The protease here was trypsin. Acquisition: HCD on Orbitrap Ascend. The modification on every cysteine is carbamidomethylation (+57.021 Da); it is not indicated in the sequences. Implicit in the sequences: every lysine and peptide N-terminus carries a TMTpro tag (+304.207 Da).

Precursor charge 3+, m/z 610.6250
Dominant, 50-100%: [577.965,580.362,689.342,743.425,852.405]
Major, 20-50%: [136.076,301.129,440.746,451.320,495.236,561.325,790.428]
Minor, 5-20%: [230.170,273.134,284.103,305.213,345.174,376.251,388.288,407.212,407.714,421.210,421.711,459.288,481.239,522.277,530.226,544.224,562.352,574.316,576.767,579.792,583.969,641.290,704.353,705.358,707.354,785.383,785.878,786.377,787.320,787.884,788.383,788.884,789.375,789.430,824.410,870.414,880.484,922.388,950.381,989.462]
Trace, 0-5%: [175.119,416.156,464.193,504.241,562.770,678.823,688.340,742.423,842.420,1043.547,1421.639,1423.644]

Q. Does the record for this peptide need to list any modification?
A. Yes. To report: phosphorylation on T2.

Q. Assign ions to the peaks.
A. 136.076 (imm. Y), 273.134 (internal-YH-CO), 301.129 (internal-YH), 305.213 (tag ion), 376.251 (b1), 416.156 (internal-DYH), 440.746 (y4(2+)), 451.320 (y1), 459.288 (b2-H3PO4), 464.193 (internal-YHY), 495.236 (b6-H3PO4(2+)), 522.277 (y5(2+)), 544.224 (b6(2+)), 562.352 (y2-H2O), 574.316 (b3-H3PO4), 576.767 (b7-H3PO4(2+)), 577.965 (prec-H3PO4(3+)), 579.792 (y6(2+)), 580.362 (y2), 641.290 (b8-H3PO4(2+)), 678.823 (y8-H3PO4(2+)), 689.342 (b4-H3PO4), 743.425 (y3), 787.320 (b4), 852.405 (b5-H3PO4), 880.484 (y4), 922.388 (a5), 950.381 (b5), 989.462 (b6-H3PO4), 1043.547 (y5)

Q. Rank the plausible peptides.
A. AT[Phospho]DDYHYEK, probability 99%